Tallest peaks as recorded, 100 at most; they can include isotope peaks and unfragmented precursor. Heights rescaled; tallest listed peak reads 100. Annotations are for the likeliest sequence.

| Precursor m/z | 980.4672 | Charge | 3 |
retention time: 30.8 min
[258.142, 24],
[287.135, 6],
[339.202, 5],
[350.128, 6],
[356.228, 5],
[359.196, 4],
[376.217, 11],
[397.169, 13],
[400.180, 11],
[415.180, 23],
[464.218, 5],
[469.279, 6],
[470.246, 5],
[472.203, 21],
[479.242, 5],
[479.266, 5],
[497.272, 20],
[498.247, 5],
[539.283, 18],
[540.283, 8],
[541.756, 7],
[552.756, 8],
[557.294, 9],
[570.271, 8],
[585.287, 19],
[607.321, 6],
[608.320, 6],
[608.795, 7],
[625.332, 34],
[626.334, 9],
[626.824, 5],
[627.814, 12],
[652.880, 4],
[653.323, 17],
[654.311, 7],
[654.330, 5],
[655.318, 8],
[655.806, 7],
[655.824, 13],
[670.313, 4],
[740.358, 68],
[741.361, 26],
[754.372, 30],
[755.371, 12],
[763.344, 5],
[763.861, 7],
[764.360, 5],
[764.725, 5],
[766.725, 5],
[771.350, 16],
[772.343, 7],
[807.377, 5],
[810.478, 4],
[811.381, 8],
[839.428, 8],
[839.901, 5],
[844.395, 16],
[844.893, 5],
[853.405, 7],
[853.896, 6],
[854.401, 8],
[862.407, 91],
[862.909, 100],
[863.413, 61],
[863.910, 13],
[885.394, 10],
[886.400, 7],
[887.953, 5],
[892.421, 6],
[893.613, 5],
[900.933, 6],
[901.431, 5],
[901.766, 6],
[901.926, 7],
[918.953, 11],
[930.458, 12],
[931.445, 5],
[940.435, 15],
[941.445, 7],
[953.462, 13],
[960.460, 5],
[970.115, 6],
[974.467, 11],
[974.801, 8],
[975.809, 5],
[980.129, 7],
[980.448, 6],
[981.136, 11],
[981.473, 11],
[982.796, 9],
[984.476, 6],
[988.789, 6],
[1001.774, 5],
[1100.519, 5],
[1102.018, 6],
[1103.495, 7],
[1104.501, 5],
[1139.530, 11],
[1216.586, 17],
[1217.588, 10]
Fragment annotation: y2-NH3+ 258.142, b3+ 287.135, internal QPL 339.202, y3-NH3+ 359.196, y3+ 376.217, internal GENV 400.180, internal PTSE 415.180, a5+ 469.279, internal PTSEG 472.203, b5-H2O+ 479.266, b5+ 497.272, y4+ 539.283, y4+ isotope 540.283, y9++ 541.756, y10++ 570.271, internal PTSEGI 585.287, b6-H2O+ 607.321, b6+ 625.332, b6+ isotope 626.334, y5+ 653.323, internal PLQEGE 654.311, y5+ isotope 654.330, y12++ 655.318, y12++ isotope 655.824, y6+ 740.358, y6+ isotope 741.361, b7+ 754.372, b7+ isotope 755.371, y14++ 763.344, b8+ 811.381, y7+ 839.428, y16-H2O++ 853.405, y16-NH3++ 853.896, y16-NH3++ isotope 854.401, y16++ 862.407, y16++ isotope 862.909, y16++ 2nd isotope 863.413, y16++ 3rd isotope 863.910, y17++ 918.953, b9+ 940.435, b9+ isotope 941.445, y8+ 953.462, p-H2O+++ 974.467, p-H2O+++ isotope 974.801, b10+ 1103.495, b10+ isotope 1104.501, y10+ 1139.530, b11+ 1216.586, b11+ isotope 1217.588
Candidate sequences:
1. ASQPLQEGEYIPTSEGIGENVSNYTQK (confident)
Modifications: none
Monoisotopic mass: 2938.3832 Da
Precursor error: -1.2 ppm
Source protein: Seed biotin-containing protein SBP65 (LOC101504303, A0A1S2XET4)
Position in protein: 441-467
Species: Cicer arietinum

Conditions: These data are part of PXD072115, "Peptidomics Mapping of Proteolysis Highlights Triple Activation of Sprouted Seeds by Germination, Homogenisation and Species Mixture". The mass spectrometer was timsTOF Pro.